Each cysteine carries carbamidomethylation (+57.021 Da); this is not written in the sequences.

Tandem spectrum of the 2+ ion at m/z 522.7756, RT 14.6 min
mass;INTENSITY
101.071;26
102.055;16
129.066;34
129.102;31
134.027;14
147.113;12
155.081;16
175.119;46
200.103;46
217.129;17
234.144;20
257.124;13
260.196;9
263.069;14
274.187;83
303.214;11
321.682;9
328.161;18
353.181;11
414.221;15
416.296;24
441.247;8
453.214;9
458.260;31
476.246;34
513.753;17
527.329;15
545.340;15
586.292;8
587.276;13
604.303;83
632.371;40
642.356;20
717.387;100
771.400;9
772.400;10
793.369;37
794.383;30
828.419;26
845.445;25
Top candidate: AGAQLQSDVR (prob. 99%)
Modified residues: none
Error: +0.6 ppm
Matched intensity: 57%
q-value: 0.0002
Source protein: Nebulin-related-anchoring protein (NRAP, Q86VF7)
Residues: 218-227
Taxon: Homo sapiens
Fragment matches: 101.071 -> a2, 129.066 -> b2, 175.119 -> y1, 200.103 -> b3, 257.124 -> internal-GAQ, 274.187 -> y2, 328.161 -> b4, 414.221 -> y7-H2O++, 441.247 -> b5, 476.246 -> y4, 586.292 -> y5-H2O, 587.276 -> y5-NH3, 604.303 -> y5, 717.387 -> y6, 828.419 -> y7-NH3, 845.445 -> y7

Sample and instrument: Material from Homo sapiens was analysed. The sample: material: right atrium biopsy; clinical group: mitral valve regurgitation; fraction: 11. For digestion, trypsin was used. Instrument and fragmentation method: Q Exactive, HCD.